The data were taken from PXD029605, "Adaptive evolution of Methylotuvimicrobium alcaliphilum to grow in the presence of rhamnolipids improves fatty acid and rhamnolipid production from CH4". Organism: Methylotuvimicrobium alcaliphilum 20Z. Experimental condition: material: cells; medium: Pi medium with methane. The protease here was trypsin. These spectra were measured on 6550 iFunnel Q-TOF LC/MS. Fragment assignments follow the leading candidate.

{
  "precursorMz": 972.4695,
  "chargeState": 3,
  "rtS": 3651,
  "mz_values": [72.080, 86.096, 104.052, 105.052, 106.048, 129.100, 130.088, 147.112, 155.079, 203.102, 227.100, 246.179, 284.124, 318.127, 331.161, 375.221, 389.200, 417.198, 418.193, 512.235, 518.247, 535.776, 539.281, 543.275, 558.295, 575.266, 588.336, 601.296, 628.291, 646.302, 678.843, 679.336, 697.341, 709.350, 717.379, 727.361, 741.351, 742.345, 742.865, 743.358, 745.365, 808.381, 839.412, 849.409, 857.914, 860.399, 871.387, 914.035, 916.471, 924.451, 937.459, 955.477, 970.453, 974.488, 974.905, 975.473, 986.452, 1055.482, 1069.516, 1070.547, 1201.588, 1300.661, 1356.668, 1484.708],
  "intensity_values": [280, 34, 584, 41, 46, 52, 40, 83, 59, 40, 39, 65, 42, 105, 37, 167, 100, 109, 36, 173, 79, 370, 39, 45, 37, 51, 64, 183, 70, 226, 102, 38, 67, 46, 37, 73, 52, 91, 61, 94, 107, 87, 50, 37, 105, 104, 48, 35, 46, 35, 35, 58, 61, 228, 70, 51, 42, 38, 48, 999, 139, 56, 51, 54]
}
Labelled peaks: {"y1 +K": 147.112, "y2 +V": 246.179, "y3 +E": 375.221, "y5 +NV": 588.336, "y8 +DNV": 916.471, "y10 2+ +PG": 535.776, "y11 +M": 1201.588, "y11 2+": 601.296, "y12 +V": 1300.661, "b2 +TT": 203.102, "b3 +D": 318.127, "b4 +V": 417.198, "b5 +T": 518.247, "b6 +G": 575.266, "b7 +A": 646.302, "b8 +V": 745.365, "b9 +D": 860.399, "b11 +LP": 1070.547, "b15": 1484.708, "y1-NH3": 130.088, "b7-H2O": 628.291, "b8-H2O": 727.361, "b10-H2O": 955.477, "a4": 389.200, "a8": 717.379, "internal PE": 227.100, "internal PEG": 284.124, "internal PEGVE": 512.235, "imm V": 72.080, "imm L/I": 86.096, "imm M": 104.052}
Best match: TTDVTGAVDLPEGVEMVMPGDNVNVEVK (secure, 99%)
Chemical formula: C123H203N31O46S2 | Calculated monoisotopic mass: 2914.3940 Da | Error: -2.5 ppm | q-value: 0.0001 | Protein's organism: Methylotuvimicrobium alcaliphilum | Neutral mass: 2914.387 Da | Order not shown by the fragments: L10-P11, E12-E15, P19-G20, D21-V23, N24-V25